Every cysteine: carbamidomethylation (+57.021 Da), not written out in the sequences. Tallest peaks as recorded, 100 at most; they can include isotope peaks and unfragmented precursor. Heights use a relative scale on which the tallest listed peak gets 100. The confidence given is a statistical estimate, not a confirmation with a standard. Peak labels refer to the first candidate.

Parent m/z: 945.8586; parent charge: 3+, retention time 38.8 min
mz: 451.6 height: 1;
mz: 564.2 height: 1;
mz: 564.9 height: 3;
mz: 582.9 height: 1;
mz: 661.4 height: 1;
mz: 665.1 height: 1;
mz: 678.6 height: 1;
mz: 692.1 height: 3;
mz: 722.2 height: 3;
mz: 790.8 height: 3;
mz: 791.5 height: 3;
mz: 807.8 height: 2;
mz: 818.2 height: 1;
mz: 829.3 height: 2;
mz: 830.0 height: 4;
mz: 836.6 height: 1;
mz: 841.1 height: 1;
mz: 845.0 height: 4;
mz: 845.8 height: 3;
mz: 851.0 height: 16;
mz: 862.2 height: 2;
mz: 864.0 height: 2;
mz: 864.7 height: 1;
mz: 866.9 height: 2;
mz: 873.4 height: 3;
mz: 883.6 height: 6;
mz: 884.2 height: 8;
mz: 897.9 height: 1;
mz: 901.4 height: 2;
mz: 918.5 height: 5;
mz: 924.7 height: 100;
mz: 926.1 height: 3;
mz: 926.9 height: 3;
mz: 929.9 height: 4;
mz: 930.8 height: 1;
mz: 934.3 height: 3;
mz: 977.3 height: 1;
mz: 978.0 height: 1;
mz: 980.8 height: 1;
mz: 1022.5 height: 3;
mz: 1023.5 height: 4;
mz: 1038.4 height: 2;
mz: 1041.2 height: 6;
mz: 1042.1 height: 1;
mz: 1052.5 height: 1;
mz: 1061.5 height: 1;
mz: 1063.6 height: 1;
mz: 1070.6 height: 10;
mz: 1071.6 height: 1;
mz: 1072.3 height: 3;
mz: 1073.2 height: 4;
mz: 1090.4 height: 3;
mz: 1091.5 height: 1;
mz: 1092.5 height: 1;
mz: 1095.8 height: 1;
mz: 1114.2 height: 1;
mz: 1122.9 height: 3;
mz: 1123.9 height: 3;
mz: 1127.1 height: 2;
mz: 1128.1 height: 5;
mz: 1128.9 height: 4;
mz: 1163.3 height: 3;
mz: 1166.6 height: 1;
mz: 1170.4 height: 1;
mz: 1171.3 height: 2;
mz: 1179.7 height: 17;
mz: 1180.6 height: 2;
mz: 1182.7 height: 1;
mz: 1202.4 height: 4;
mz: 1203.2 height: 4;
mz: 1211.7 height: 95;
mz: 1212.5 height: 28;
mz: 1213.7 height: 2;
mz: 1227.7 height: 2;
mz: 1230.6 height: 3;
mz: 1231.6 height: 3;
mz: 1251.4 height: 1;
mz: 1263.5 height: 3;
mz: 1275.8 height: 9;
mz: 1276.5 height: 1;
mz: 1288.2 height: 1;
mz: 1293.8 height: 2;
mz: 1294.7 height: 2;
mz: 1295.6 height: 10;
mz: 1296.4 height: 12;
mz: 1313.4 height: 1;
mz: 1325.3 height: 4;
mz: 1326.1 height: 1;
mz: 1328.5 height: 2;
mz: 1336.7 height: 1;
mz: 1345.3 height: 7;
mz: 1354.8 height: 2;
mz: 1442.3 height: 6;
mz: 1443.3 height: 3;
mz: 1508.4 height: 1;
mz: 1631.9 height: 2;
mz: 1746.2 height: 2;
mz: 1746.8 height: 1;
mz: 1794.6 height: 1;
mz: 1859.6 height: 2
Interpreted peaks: {"1211.7": "y23^2", "851.0": "y24^3", "1070.6": "y20^2", "1295.6": "b25^2", "1275.8": "y24^2", "1345.3": "b26^2", "1041.2": "y9", "1442.3": "y13", "929.9": "y17^2", "1202.4": "y23-H2O^2", "1122.9": "b22^2", "692.1": "y6", "873.4": "y16^2", "1090.4": "b11", "1443.3": "y13 iso1", "1091.5": "b11 iso1", "1042.1": "y9 iso1"}
Best candidate: SVVKPANPAILGM[Oxidation]VNTVSHLVTSEEVK
Confidence in the match: near certain
PTMs: oxidation on M13
Elemental formula: C124H211N33O40S
Theoretical neutral mass: 2834.5212 Da
Precursor error: +11.6 ppm
Explained intensity: 36%
Backbone bonds with an ion: 11 of 26
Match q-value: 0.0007
Source protein: Large ribosomal subunit protein uL30 (rpmD, A0A2T5IP65)
Residues whose order the peaks leave open: S1-V3, P5-N7, P8-I10, G12-V14, N15-S18, H19-V21, S23-E25

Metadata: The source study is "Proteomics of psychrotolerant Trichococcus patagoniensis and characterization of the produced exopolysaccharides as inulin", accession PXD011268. The sample comes from Trichococcus patagoniensis. Sample conditions: strain: DSM 18806T; material: cells; treatment: growth at 0 °C; extract: French press lysate, in-gel tryptic digest; fraction: gel slice d. Proteolysis was carried out with trypsin. The mass spectrometer used was LTQ Orbitrap, with CID as the fragmentation method. Fragment masses are of low resolution, good to about 0.5 m/z.